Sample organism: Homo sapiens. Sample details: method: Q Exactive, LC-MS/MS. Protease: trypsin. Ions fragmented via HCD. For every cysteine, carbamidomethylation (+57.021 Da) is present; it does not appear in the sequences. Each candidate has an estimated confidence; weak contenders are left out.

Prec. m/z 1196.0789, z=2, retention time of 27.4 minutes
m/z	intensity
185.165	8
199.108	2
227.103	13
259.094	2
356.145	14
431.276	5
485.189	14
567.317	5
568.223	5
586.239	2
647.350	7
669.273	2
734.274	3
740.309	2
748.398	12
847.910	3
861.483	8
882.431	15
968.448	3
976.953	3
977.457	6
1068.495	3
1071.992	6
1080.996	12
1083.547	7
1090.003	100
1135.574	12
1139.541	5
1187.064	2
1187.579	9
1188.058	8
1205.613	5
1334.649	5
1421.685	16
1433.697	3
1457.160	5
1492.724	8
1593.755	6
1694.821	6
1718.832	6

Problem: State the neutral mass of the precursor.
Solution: With 1.00728 as the proton mass, (m/z − 1.00728) × 2 = 2390.143 Da.

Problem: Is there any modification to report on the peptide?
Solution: No, nothing to report.

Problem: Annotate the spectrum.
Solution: y3 +RQK 431.276; y5 +SE 647.350; y6 +T 748.398; y7 +I 861.483; y10 +NTE 1205.613; y11 +E 1334.649; y12 +S 1421.685; y13 +A 1492.724; y14 +T 1593.755; y15 +T 1694.821; y15(2+) 847.910; y17(2+) +EE 976.953; y19(2+) +PE 1090.003; y20(2+) +V 1139.541; y17-NH3(2+) 968.448; y19-H2O(2+) 1080.996; a2 185.165; precursor-H2O(2+) 1187.064; precursor-NH3(2+) 1187.579; int(PE-CO) 199.108; int(PE) 227.103; int(EE) 259.094; int(PEE) 356.145; int(PEEE) 485.189; int(PEEET) 586.239; y17(2+)+i 977.457

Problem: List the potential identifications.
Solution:
1. LVPEEETTASENTEITSERQK | almost certain, 99%

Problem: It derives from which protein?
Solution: Remodeling and spacing factor 1 (RSF1, Q96T23), residues 710 to 730.